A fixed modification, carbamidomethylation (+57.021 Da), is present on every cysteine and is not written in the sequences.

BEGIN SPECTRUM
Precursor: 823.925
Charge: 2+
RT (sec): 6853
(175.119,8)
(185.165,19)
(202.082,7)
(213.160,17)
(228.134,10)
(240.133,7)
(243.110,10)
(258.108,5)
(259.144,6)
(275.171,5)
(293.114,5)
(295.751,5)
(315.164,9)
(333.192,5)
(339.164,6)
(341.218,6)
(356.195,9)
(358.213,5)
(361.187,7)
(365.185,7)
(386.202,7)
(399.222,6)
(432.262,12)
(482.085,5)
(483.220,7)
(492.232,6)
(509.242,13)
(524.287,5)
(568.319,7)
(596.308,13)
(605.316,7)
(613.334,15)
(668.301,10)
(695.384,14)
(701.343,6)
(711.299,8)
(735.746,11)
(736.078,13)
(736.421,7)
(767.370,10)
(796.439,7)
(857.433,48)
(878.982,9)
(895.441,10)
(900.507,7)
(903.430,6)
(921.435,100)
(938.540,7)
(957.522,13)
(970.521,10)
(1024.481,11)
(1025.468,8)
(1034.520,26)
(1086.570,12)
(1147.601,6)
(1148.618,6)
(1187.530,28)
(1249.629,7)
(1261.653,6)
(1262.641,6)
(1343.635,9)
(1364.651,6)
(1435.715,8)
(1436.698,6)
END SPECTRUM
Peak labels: {"365.185": "y3", "509.242": "y5", "711.299": "y7", "921.435": "y9", "1034.520": "y10", "1147.601": "y11", "1261.653": "y12", "386.202": "b4", "613.334": "b6", "857.433": "y9-CH4SO", "903.430": "y9-H2O", "970.521": "y10-CH4SO", "240.133": "b3-H2O", "483.220": "b5-NH3", "596.308": "b6-NH3", "315.164": "internal SVQ", "341.218": "internal NLI", "356.195": "internal QNL"}
Leading candidate: ASVQNLIPLSDGSAM(ox)K (confidence 0.90)
Formula: C69H119N19O25S; Protein: Carboxyl-terminal protease (prc, O66985); Protein positions: 315-330; Neutral mass: 1645.835 Da; Residues the ladder does not order: A1-Q4, P8-L9, S10-D11, G12-S13, A14-K16

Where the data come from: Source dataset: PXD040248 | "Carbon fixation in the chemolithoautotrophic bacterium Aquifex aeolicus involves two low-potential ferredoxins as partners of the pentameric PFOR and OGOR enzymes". The biological material was derived from Aquifex aeolicus. Recorded for this sample: strain: VF5; material: cells; medium: SME mineral medium with thiosulfate under H2/CO2; time: late exponential phase; extract: total protein extract (5% SDS), S-Trap digestion. For digestion, trypsin was used. Spectra were recorded on Q Exactive using HCD fragmentation.